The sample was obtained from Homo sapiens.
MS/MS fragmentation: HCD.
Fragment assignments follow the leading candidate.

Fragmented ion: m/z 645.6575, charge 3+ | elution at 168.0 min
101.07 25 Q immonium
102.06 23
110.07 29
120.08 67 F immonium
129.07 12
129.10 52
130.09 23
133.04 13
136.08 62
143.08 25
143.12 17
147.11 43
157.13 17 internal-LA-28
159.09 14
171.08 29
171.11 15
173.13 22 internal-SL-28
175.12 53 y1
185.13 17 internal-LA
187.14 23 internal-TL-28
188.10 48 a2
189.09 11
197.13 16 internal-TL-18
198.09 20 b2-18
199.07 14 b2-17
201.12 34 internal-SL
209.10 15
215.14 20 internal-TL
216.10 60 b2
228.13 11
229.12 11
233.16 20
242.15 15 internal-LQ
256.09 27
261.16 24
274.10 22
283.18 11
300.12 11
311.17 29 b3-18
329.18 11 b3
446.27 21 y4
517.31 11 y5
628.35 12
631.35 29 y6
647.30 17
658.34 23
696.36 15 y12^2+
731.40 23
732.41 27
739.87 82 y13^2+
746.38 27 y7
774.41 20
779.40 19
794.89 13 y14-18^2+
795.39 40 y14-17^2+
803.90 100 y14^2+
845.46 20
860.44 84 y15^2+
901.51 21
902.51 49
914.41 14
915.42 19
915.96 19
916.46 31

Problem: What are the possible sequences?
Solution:
  NTLQSFRQDVDNASLAR - confident, 99%

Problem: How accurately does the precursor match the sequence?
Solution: Expected m/z 645.6608; deviation -5.1 ppm.